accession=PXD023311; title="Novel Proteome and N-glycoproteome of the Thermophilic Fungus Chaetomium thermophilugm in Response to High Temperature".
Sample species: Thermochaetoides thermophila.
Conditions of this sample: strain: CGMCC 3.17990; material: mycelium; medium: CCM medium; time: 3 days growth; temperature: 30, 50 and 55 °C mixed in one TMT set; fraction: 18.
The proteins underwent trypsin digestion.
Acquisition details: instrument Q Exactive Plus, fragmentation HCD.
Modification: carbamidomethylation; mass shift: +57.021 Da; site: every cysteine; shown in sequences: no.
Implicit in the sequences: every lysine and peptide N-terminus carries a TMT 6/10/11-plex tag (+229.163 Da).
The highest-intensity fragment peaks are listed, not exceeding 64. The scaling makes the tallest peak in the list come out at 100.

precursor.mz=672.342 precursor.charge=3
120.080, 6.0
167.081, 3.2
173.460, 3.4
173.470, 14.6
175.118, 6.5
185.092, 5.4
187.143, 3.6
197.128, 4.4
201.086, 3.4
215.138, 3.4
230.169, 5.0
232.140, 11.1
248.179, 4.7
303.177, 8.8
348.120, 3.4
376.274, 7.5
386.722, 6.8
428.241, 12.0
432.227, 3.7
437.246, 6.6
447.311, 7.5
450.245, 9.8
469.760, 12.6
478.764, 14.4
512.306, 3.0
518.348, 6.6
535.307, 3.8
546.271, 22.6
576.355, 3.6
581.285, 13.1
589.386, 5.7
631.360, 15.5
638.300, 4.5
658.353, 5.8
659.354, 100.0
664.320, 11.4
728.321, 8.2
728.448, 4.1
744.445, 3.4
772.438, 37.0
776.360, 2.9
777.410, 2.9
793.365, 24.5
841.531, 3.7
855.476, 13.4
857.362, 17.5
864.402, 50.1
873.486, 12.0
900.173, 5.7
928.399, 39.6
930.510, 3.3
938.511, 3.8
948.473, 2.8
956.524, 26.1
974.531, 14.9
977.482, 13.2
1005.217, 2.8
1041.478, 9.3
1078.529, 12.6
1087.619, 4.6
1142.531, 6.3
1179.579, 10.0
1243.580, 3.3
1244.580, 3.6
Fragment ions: 175.118 y1, 232.140 y2, 303.177 y3, 450.245 y4, 581.285 y5, 728.321 y6, 857.362 y7, 928.399 y8, 1041.478 y9, 1142.531 y10, 1243.580 y11, 432.227 b2, 546.271 b4, 659.354 b5, 772.438 b6, 873.486 b7, 974.531 b8, 1087.619 b9, 664.320 y6-64, 793.365 y7-64, 864.402 y8-64, 977.482 y9-64, 1078.529 y10-64, 1179.579 y11-64, 855.476 b7-18, 956.524 b8-18, 631.360 a5, 744.445 a6, 187.143 int. IT-28, 197.128 int. IT-18, 201.086 int. AE, 215.138 int. IT, 348.120 int. AEM[+15.9949], 120.080 imm(F), 230.169 whole tag, 1244.580 y11 M+1
Rank 1: SDGGLITTIAEM[+15.9949]MFAGR
Conf.: high
Chemical formula: C83[13C]4H144N21[15N]O28S2
Calculated monoisotopic mass: 2014.0066 Da
Matched intensity: 77%
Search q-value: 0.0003
Organism: Chaetomium thermophilum
Measured neutral mass: 2014.004 Da
Order not fixed by the main ion series: S1-D2